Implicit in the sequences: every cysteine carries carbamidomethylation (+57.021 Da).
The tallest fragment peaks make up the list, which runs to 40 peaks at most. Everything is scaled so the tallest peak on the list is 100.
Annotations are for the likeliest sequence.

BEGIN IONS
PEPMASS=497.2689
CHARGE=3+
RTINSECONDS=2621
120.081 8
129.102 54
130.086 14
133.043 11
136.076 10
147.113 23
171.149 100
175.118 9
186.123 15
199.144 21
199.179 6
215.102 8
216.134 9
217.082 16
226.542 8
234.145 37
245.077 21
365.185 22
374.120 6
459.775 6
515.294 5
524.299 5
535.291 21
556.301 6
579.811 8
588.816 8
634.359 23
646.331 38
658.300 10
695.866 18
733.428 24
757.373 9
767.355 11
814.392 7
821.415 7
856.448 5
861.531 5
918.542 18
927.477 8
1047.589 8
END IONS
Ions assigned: 147.113: y1 | 234.145: y2 | 365.185: y3 | 535.291: y5 | 634.359: y6 | 733.428: y7 | 918.542: y9 | 459.775: y9++ | 1047.589: y10 | 524.299: y10++ | 588.816: y11++ | 646.331: y12++ | 695.866: y13++ | 199.144: b2 | 757.373: b7 | 856.448: b8 | 129.102: y1-H2O | 130.086: y1-NH3 | 216.134: y2-H2O | 515.294: y10-H2O++ | 579.811: y11-H2O++ | 171.149: a2 | 186.123: int(GK) | 215.102: int(VD) | 217.082: int(DE-CO) | 245.077: int(DE) | 374.120: int(DEE)
Best candidate: VVDEEGKVVGIMSK (99%)
Modifications: none
Chemical formula: C64H112N16O22S
Calculated monoisotopic mass: 1488.7858 Da
Share of listed intensity explained: 84%
Bond coverage: 11 of 13
Source protein: Translation initiation factor IF-3 (infC, A0A172T184)
Position in protein: 21-34
Residues the ladder does not order: G6-K7, G10-I11

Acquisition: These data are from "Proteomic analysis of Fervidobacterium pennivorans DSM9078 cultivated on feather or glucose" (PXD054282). The sample was taken from Fervidobacterium pennivorans DSM 9078. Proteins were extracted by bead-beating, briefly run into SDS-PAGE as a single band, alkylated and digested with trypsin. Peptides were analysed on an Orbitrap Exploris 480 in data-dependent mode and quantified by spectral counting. Recorded for this sample: strain: DSM 9078; genome: CP003260. Protein digestion was performed with trypsin. The mass spectrometer used for acquisition was Orbitrap Exploris 480.